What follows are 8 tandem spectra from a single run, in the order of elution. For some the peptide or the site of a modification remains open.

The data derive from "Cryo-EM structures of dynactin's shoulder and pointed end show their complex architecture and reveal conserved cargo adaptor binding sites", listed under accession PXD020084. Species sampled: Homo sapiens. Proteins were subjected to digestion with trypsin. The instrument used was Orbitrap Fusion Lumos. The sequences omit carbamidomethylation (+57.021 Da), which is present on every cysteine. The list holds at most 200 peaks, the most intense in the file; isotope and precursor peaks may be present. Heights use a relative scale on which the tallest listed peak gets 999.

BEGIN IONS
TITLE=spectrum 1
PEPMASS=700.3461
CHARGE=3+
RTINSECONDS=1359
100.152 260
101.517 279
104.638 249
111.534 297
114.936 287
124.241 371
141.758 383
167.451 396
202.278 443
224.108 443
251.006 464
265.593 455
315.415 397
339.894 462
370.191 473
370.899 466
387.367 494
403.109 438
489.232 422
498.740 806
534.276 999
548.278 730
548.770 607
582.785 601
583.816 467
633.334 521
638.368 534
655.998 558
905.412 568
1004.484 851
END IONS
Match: ATGKKEDEHVVASDADLDAK
Reliability: toss-up
Peak labels: {"498.740": "b9^2+", "548.278": "b10^2+", "633.334": "b12^2+", "905.412": "y9", "1004.484": "y10"}

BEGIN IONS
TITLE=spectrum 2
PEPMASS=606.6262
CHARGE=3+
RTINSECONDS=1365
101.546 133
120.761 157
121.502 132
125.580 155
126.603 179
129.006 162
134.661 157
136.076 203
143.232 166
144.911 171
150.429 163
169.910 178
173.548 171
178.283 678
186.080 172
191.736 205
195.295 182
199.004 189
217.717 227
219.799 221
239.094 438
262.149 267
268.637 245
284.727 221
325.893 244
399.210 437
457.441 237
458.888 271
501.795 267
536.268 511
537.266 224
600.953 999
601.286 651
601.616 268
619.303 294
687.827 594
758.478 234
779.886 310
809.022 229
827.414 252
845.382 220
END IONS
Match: QMALHANMASQVHHSR
Reliability: very likely
Matched intensity: 40%; Residues the ladder does not order: Q1-M2, A3-L4, A6-V12, S15-R16
Peak labels: {"262.149": "y2", "268.637": "y4^2+", "399.210": "y3", "536.268": "y4", "600.953": "p-NH3^3+", "601.286": "p-NH3^3+ iso1", "601.616": "p-NH3^3+ iso2", "619.303": "y11^2+", "687.827": "y12^2+", "779.886": "y14^2+"}

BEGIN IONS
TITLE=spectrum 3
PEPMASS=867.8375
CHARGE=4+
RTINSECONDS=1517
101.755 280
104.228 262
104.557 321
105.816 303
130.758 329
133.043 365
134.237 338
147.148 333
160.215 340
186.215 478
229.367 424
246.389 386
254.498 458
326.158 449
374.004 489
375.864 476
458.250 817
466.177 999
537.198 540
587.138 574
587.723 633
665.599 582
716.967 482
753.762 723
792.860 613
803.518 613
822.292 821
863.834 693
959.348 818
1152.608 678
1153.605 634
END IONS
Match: SRCECEHNTCGDSCDQCCPGFHQKPWR
Reliability: very likely
Matched intensity: 37%; Residues the ladder does not order: S1-E6, C10-D12, S13-C18, P19-K24, P25-R27
Peak labels: {"133.043": "Imm-C(cam)", "458.250": "y3", "537.198": "b8^2+", "587.723": "b9^2+", "753.762": "b12^2+", "822.292": "b6", "959.348": "b7", "1152.608": "y9", "1153.605": "y9 iso1"}

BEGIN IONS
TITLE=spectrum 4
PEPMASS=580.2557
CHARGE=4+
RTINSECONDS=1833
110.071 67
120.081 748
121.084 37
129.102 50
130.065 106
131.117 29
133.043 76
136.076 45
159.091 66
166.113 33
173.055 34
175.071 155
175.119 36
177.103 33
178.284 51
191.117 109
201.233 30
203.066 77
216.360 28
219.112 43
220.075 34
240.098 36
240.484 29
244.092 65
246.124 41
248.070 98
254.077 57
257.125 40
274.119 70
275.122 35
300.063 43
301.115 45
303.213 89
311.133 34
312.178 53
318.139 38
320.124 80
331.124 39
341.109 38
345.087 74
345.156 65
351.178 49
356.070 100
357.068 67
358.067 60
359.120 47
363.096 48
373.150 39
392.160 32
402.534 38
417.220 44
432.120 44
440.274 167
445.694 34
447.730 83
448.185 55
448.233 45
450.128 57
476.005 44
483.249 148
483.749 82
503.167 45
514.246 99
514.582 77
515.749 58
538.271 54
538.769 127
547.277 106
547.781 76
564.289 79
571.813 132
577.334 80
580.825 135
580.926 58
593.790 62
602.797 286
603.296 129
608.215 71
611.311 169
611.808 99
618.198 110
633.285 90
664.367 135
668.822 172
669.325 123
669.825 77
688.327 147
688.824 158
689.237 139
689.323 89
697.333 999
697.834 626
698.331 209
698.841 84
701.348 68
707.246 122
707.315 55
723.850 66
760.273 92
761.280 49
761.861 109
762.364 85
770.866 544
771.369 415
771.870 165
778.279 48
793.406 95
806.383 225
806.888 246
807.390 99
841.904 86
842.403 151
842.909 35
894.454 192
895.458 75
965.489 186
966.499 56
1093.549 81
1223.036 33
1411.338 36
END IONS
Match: DSCSWAAFGDQQATESHHRK
Reliability: near certain
Matched intensity: 81%; Residues the ladder does not order: D1-S2, R19-K20
Peak labels: {"110.071": "Imm-H", "120.081": "Imm-F", "121.084": "Imm-F iso1", "129.102": "y1-H2O", "133.043": "Imm-C(cam)", "159.091": "Imm-W", "173.055": "int. GD", "175.071": "a2", "191.117": "int. AF-CO", "203.066": "b2", "219.112": "int. AF", "220.075": "int. SC-CO", "244.092": "int. DQ", "246.124": "int. SW-CO", "248.070": "int. SC", "257.125": "int. QQ", "274.119": "int. SW", "301.115": "int. GDQ", "303.213": "y2", "320.124": "int. FGD", "345.087": "b3-H2O", "345.156": "int. SWA", "363.096": "b3", "432.120": "b4-H2O", "440.274": "y3", "447.730": "y7^2+", "448.185": "int. FGDQ", "448.233": "y7^2+ iso1", "450.128": "b4", "483.249": "y8^2+", "483.749": "y8^2+ iso1", "514.246": "y13^3+", "514.582": "y13^3+ iso1", "538.271": "y9-H2O^2+", "538.769": "y9-NH3^2+", "547.277": "y9^2+", "547.781": "y9^2+ iso1", "577.334": "y4", "602.797": "y10-NH3^2+", "603.296": "y10-NH3^2+ iso1", "611.311": "y10^2+", "611.808": "y10^2+ iso1", "618.198": "b5-H2O", "664.367": "y5", "668.822": "y11^2+", "669.325": "y11^2+ iso1", "669.825": "y11^2+ iso2", "688.327": "y12-H2O^2+", "688.824": "y12-NH3^2+", "689.237": "b6-H2O", "689.323": "y12-NH3^2+ iso1", "697.333": "y12^2+", "697.834": "y12^2+ iso1", "698.331": "y12^2+ iso2", "707.246": "b6", "760.273": "b7-H2O", "761.280": "b7-H2O iso1", "761.861": "y13-H2O^2+", "762.364": "y13-H2O^2+ iso1", "770.866": "y13^2+", "771.369": "y13^2+ iso1", "771.870": "y13^2+ iso2", "778.279": "b7", "793.406": "y6", "806.383": "y14^2+", "806.888": "y14^2+ iso1", "807.390": "y14^2+ iso2", "841.904": "y15^2+", "842.403": "y15^2+ iso1", "842.909": "y15^2+ iso2", "894.454": "y7", "895.458": "y7 iso1", "965.489": "y8", "966.499": "y8 iso1", "1093.549": "y9"}

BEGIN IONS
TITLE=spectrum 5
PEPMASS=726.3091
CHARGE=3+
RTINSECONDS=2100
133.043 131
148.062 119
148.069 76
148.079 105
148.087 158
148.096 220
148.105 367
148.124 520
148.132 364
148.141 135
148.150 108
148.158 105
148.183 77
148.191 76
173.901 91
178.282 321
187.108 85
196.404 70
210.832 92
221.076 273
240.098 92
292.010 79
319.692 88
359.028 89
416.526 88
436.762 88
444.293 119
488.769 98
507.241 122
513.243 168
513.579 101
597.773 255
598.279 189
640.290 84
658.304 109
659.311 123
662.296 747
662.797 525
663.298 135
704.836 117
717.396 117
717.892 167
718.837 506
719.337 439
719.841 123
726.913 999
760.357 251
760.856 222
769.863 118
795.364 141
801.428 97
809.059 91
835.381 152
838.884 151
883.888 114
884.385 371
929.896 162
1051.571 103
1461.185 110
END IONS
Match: RNYSHHNGLDELTCCVSD
Reliability: very likely
Matched intensity: 36%; Residues the ladder does not order: R1-H5, N7-D10, T13-V16, S17-D18
Peak labels: {"133.043": "Imm-C(cam)", "221.076": "y2", "597.773": "b10^2+", "598.279": "b10^2+ iso1", "640.290": "b5-H2O", "658.304": "b5", "662.296": "b11^2+", "662.797": "b11^2+ iso1", "663.298": "b11^2+ iso2", "718.837": "b12^2+", "719.337": "b12^2+ iso1", "719.841": "b12^2+ iso2", "760.357": "b13-H2O^2+", "760.856": "b13-H2O^2+ iso1", "795.364": "b6"}

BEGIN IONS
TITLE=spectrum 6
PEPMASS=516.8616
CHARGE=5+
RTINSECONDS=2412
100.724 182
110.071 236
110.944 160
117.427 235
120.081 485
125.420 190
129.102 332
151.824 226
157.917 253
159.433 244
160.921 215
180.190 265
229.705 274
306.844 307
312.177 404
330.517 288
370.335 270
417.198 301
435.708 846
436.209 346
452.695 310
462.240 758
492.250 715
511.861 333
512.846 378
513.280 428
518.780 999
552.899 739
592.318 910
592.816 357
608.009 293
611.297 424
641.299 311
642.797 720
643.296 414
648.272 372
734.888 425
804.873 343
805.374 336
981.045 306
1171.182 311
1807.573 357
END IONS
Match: HMRVM(+15.99)AGALEGDLFIGPKAEEHR
Reliability: toss-up
Not ruled out: HM(+15.99)RVMAGALEGDLFIGPKAEEHR [toss-up]
The site of the modification is ambiguous.
Peak labels (first sequence): {"110.071": "Imm-H", "120.081": "Imm-F", "312.177": "y2", "435.708": "b8^2+", "436.209": "b8^2+ iso1", "462.240": "y8^2+", "492.250": "b9^2+", "518.780": "y9^2+", "592.318": "y10^2+", "592.816": "y10^2+ iso1", "641.299": "y5", "642.797": "b12^2+", "643.296": "b12^2+ iso1", "734.888": "y13^2+"}

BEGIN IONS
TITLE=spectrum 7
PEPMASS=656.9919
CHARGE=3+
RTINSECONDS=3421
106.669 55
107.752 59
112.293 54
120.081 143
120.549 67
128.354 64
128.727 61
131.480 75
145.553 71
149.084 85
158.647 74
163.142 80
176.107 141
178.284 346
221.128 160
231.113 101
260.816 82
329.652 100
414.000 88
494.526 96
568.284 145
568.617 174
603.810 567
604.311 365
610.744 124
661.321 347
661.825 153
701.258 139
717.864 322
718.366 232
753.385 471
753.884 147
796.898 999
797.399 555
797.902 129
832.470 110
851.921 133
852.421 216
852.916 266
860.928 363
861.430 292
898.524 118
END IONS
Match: FTQSALDCMSVEVGRLR
Reliability: very likely
Matched intensity: 71%; Residues the ladder does not order: F1-T2, C8-R17
Peak labels: {"120.081": "Imm-F", "221.128": "a2", "231.113": "b2-H2O", "603.810": "y10^2+", "604.311": "y10^2+ iso1", "661.321": "y11^2+", "661.825": "y11^2+ iso1", "717.864": "y12^2+", "718.366": "y12^2+ iso1", "753.385": "y13^2+", "753.884": "y13^2+ iso1", "796.898": "y14^2+", "797.399": "y14^2+ iso1", "797.902": "y14^2+ iso2", "851.921": "y15-H2O^2+", "852.421": "y15-NH3^2+", "852.916": "y15-NH3^2+ iso1", "860.928": "y15^2+", "861.430": "y15^2+ iso1"}

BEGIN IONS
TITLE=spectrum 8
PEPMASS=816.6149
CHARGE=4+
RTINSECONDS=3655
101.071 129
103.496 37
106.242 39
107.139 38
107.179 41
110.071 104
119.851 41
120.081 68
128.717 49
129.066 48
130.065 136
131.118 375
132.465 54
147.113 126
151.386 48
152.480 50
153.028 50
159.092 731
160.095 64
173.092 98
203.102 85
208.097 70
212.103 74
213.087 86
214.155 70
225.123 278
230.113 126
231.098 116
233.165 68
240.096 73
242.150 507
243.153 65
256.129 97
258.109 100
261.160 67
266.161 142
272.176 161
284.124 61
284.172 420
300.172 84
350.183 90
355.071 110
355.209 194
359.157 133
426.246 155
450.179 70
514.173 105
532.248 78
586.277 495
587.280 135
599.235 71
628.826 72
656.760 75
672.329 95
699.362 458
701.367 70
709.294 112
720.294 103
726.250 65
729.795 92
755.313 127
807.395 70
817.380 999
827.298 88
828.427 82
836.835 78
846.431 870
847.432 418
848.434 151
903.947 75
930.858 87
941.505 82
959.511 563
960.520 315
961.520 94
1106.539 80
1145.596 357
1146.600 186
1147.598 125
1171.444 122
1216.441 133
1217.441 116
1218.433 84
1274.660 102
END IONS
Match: LQSECHPDTCTQMTATEQWIFLCAAHK
Reliability: very likely
Matched intensity: 67%; Residues the ladder does not order: L1-Q2, S3-H6, P7-Q18
Peak labels: {"101.071": "Imm-Q", "110.071": "Imm-H", "120.081": "Imm-F", "147.113": "y1", "159.092": "Imm-W", "160.095": "Imm-W iso1", "173.092": "int. TA", "203.102": "int. TE-CO", "212.103": "int. TQ-H2O", "213.087": "int. PD", "214.155": "a2", "225.123": "b2-NH3", "230.113": "int. TQ", "231.098": "int. TE", "233.165": "int. IF-CO", "240.096": "int. EQ-H2O", "242.150": "b2", "243.153": "b2 iso1", "258.109": "int. EQ", "261.160": "int. IF", "266.161": "y2-H2O", "272.176": "int. WI-CO", "284.172": "y2", "300.172": "int. WI", "350.183": "y6^2+", "355.209": "y3", "359.157": "int. TEQ", "426.246": "y4", "514.173": "int. SECH", "586.277": "y5", "587.280": "y5 iso1", "699.362": "y6", "720.294": "b12-H2O^2+", "755.313": "b6", "846.431": "y7", "847.432": "y7 iso1", "848.434": "y7 iso2", "959.511": "y8", "960.520": "y8 iso1", "961.520": "y8 iso2", "1145.596": "y9", "1146.600": "y9 iso1", "1147.598": "y9 iso2"}